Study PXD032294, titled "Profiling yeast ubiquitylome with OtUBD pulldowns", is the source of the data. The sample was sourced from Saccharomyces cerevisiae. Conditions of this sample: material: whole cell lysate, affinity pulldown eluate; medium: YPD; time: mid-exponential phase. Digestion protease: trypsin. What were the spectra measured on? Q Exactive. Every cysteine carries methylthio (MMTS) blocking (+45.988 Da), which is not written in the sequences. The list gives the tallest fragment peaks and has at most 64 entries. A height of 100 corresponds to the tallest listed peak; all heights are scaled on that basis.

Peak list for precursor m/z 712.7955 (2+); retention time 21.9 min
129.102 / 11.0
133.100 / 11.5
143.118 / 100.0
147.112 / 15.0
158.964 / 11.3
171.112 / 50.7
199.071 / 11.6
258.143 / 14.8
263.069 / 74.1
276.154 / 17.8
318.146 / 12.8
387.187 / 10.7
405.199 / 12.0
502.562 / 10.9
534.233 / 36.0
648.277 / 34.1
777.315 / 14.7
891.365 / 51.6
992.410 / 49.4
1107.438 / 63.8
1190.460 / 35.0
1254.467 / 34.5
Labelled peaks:
y1-H2O: 129.102
a2: 143.118
y1: 147.112
b2: 171.112
y2-H2O: 258.143
int M[Oxidation]D: 263.069
y2: 276.154
b3: 318.146
y3-H2O: 387.187
y3: 405.199
b5: 534.233
b6: 648.277
b7: 777.315
b8: 891.365
y8: 992.410
y9: 1107.438
y10: 1254.467
Possible sequences:
- AVM[Oxidation]DTNENEEEK (very high)
Mods: oxidation on M3; Molecular formula: C55H89N15O27S; Explained intensity: 88%; Protein match: Flavin carrier protein 2 (FLC2, P39719); Residues: 651-662; Species: Saccharomyces cerevisiae; Measured neutral mass: 1423.576 Da